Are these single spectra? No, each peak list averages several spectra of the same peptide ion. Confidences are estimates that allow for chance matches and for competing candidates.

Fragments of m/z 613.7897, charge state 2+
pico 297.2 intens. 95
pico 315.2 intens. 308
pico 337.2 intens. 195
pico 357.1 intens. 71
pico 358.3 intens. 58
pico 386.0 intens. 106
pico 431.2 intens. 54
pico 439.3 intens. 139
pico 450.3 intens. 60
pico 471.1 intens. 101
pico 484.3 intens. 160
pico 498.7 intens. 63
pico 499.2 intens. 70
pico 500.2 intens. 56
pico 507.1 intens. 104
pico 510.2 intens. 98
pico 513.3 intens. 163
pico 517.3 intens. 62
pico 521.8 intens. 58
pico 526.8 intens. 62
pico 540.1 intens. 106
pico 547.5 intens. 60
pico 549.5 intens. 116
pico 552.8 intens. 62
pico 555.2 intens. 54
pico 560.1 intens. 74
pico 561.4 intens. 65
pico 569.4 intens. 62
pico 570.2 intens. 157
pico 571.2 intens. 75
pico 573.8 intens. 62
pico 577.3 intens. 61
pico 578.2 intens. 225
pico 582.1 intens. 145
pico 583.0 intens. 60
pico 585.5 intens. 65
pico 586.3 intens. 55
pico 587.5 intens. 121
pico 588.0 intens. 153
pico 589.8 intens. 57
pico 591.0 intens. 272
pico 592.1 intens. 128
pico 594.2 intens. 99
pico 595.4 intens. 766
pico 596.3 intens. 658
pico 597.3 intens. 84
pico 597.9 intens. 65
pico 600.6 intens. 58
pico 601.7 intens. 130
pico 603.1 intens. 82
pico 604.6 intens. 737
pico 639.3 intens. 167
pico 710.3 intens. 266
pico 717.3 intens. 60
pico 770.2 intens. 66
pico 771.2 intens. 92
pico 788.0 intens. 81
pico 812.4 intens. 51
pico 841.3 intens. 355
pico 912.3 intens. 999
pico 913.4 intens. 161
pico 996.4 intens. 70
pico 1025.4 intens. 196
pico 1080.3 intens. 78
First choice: NSIAMAEAYEK
Probability correct: 0.99
Formula: C52H83N13O19S
Bonds covered: 8 of 10
Protein's organism: Schizosaccharomyces pombe
Fragment annotation:
y8	912.3
precursor-18^2+	604.6
y7	841.3
b3	315.2
y6	710.3
y9	1025.4
y5	639.3
y9^2+	513.3
y8 iso1	913.4
b6-18	570.2
y3	439.3
b4	386.0
y4	510.2
b3-18	297.2
b8-17	771.2
b10	1080.3
b5-18	499.2
b8-18	770.2
b5	517.3
b7	717.3

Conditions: Material from Schizosaccharomyces pombe was analysed. The fragmentation method was CID. Fragment tolerance: 0.5 m/z.